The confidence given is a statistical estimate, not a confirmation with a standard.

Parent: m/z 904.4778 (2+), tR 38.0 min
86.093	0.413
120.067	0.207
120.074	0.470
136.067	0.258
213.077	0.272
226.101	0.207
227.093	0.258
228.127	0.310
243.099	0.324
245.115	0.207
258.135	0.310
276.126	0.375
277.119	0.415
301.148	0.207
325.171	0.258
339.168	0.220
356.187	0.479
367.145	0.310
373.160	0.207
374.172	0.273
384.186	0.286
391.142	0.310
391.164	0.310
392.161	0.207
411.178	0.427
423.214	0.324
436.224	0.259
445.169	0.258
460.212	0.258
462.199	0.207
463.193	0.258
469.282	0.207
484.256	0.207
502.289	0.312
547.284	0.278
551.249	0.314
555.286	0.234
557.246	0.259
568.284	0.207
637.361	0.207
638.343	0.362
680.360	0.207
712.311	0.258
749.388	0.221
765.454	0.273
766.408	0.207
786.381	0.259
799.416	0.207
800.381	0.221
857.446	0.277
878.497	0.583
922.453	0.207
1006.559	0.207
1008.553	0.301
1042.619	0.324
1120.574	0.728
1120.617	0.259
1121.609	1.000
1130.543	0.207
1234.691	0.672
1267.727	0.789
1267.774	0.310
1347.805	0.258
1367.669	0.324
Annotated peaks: 391.164 -> b3, 445.169 -> b4-NH3, 462.199 -> b4, 637.361 -> y5, 878.497 -> y7, 1006.559 -> y8, 1120.617 -> y9
Putative peptide: FQDALINQIQTIFEK (probable)
Modified residues: none
Calculated monoisotopic mass: 1806.9516 Da
Bonds covered: 6 of 14
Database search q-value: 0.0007
Measured neutral mass: 1806.941 Da

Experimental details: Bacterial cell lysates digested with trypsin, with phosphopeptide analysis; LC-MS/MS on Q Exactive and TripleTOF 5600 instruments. Experimental condition: organism: Helicobacter pylori. Peptides were produced with trypsin as the protease.